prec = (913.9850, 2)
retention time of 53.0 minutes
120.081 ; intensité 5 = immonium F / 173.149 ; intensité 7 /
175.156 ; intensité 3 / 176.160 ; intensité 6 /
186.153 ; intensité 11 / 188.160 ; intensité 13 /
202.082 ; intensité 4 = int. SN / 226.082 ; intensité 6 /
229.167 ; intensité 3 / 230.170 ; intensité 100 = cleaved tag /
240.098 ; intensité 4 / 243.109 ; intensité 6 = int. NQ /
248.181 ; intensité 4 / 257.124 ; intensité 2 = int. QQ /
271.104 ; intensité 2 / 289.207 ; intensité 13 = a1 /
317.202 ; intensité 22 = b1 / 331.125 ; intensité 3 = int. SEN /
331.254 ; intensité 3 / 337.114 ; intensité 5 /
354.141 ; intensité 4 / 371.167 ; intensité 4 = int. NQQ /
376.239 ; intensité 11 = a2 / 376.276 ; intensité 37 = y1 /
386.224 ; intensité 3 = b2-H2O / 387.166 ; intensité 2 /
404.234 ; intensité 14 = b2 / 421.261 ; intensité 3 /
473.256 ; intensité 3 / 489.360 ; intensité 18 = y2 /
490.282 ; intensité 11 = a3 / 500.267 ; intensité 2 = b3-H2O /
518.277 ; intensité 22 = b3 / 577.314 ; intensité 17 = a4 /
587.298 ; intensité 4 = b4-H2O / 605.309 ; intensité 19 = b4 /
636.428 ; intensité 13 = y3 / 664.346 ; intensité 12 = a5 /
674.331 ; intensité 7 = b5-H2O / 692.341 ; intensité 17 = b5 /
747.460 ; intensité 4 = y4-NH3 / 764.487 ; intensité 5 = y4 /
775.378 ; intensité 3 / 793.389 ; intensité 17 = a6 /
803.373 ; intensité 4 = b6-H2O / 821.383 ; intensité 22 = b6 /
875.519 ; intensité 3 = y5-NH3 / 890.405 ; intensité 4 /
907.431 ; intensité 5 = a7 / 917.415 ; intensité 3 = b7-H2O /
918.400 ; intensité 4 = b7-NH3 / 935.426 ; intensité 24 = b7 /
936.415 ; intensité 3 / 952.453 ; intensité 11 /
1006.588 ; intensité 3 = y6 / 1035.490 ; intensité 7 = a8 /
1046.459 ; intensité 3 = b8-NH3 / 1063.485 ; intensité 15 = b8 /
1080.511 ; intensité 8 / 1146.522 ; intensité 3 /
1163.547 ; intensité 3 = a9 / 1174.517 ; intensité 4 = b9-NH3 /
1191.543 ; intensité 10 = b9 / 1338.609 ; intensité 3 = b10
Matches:
1) [TMT6plex]-SSNSSENQQFLK[TMT6plex] (99%)
Elemental formula: C72[13C]8H129N19[15N]2O27 | Precursor error: -1.2 ppm | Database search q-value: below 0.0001 | Protein: MAP kinase-activating death domain protein (Madd, Q80U28) | Species: Mus musculus

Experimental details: Organism(s): Mus musculus. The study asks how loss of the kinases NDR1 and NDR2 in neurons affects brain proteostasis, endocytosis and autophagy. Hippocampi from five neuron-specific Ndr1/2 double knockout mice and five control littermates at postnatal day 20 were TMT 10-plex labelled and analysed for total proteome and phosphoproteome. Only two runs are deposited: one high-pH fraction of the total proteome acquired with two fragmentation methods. Conditions of this sample: strain: C57BL/6J background; material: hippocampus; time: postnatal day 20; extract: total proteome (phospho-enrichment flow-through), high-pH reversed-phase fraction; tmt mix: 5 control and 5 Ndr1/2 double knockout hippocampi; fraction: high-pH fraction 4. Peptides were produced with trypsin as the protease. Fragment spectra were generated by HCD and measured on Orbitrap Eclipse.